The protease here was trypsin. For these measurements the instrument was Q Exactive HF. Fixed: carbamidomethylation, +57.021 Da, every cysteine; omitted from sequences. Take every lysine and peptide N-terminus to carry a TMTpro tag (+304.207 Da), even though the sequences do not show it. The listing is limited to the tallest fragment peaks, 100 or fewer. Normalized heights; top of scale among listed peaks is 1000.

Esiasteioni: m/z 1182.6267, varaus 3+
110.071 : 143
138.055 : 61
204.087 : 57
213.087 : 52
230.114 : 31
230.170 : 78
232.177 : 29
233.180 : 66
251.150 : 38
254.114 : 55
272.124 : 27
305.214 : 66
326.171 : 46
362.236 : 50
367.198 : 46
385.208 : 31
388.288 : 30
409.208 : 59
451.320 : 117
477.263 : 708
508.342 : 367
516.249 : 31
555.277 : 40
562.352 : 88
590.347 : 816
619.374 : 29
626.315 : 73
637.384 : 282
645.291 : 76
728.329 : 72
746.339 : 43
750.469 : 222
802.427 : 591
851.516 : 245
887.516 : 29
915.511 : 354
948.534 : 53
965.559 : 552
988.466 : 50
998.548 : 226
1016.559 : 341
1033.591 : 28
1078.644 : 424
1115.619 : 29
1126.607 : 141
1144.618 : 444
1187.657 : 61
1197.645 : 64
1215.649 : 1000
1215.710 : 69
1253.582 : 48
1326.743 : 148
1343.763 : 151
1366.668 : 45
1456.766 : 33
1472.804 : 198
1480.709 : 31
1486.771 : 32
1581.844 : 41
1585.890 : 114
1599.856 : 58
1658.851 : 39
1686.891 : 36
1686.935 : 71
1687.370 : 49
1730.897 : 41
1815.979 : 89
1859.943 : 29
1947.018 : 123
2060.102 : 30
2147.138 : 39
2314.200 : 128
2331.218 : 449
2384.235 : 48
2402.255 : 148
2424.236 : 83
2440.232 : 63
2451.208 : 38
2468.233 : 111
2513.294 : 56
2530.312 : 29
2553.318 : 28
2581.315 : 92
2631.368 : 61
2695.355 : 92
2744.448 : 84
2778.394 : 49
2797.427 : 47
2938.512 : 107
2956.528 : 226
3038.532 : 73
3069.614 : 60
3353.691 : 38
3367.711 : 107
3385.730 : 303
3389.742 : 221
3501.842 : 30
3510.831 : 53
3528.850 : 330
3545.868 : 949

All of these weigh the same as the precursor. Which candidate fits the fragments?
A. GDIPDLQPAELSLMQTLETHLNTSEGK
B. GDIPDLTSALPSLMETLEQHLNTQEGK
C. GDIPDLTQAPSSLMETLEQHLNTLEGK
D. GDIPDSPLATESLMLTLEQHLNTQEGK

GDIPDLTQAPSSLMETLEQHLNTLEGK, option C. Matched b and y fragment ions: 13 for A, 15 for B, 39 for C and 11 for D.

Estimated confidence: 99%
Fragment assignments:
m/z 451.320: y1
m/z 508.342: y2
m/z 637.384: y3
m/z 750.469: y4
m/z 851.516: y5
m/z 965.559: y6
m/z 1078.644: y7
m/z 1215.710: y8
m/z 1343.763: y9
m/z 1472.804: y10
m/z 1585.890: y11
m/z 1686.935: y12
m/z 1815.979: y13
m/z 1947.018: y14
m/z 2060.102: y15
m/z 2147.138: y16
m/z 2331.218: y18
m/z 2402.255: y19
m/z 2530.312: y20
m/z 2631.368: y21
m/z 2744.448: y22
m/z 2956.528: y24
m/z 3069.614: y25
m/z 362.236: b1
m/z 477.263: b2
m/z 590.347: b3
m/z 802.427: b5
m/z 915.511: b6
m/z 1016.559: b7
m/z 1144.618: b8
m/z 1215.649: b9
m/z 1486.771: b12
m/z 1599.856: b13
m/z 1730.897: b14
m/z 1859.943: b15
m/z 2468.233: b20
m/z 2581.315: b21
m/z 2695.355: b22
m/z 3038.532: b25
m/z 619.374: y3-H2O
m/z 948.534: y6-NH3
m/z 1326.743: y9-NH3
m/z 2314.200: y18-NH3
m/z 2384.235: y19-H2O
m/z 2513.294: y20-NH3
m/z 2938.512: y24-H2O
m/z 998.548: b7-H2O
m/z 1126.607: b8-H2O
m/z 1197.645: b9-H2O
m/z 1581.844: b13-H2O
m/z 2451.208: b20-NH3
m/z 2778.394: b23-H2O
m/z 562.352: a3
m/z 887.516: a6
m/z 1187.657: a9
m/z 2440.232: a20
m/z 2553.318: a21
m/z 3545.868: p
m/z 213.087: int(PD)
m/z 230.114: int(TQ)
m/z 251.150: int(HL)
m/z 254.114: int(PSS-H2O)
m/z 272.124: int(PSS)
m/z 326.171: int(DIP)
m/z 385.208: int(PSSL)
m/z 516.249: int(PSSLM)
m/z 555.277: int(PDLTQ)
m/z 626.315: int(PDLTQA)
m/z 645.291: int(PSSLME)
m/z 110.071: H immonium
m/z 305.214: intact tag